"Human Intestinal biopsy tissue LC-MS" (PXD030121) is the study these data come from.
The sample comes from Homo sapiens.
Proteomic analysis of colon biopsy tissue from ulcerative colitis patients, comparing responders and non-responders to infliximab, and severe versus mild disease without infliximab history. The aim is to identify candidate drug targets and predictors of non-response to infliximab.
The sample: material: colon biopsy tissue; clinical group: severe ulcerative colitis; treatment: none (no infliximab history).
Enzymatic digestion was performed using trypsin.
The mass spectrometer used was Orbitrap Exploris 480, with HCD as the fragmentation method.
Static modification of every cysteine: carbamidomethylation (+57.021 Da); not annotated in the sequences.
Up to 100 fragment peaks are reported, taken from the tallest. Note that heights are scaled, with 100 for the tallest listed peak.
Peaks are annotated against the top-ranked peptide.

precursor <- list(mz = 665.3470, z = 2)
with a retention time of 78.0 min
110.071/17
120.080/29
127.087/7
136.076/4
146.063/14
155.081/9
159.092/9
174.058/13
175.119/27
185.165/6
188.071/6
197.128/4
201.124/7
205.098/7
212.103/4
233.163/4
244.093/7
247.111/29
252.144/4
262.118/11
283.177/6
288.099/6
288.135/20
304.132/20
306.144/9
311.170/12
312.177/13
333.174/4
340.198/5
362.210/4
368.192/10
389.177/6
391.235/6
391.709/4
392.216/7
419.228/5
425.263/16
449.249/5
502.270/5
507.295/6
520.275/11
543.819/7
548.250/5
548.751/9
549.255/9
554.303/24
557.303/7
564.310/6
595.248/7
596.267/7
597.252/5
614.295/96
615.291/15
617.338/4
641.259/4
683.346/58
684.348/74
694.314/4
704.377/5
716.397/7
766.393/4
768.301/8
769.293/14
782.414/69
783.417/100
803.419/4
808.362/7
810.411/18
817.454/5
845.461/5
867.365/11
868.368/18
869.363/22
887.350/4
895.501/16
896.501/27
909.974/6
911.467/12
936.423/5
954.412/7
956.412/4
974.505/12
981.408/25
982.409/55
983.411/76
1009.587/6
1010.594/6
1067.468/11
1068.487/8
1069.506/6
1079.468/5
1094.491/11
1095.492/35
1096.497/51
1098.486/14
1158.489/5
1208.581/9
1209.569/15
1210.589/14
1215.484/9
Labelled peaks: 120.08 = imm. F; 247.11 = y2; 288.14 = b3-H2O; 304.13 = y3; 306.14 = b3; 391.24 = a4; 419.23 = b4; 502.27 = b5-H2O; 520.28 = b5; 614.30 = y7; 716.40 = b7; 810.41 = y9; 911.47 = y10
Match: ASFITPVPGGVGPM
Reliability: confident, 99%
Mods: none | Formula: C61H96N14O17S | Calculated monoisotopic mass: 1328.6799 Da | Explained intensity: 18% | Taxon: Homo sapiens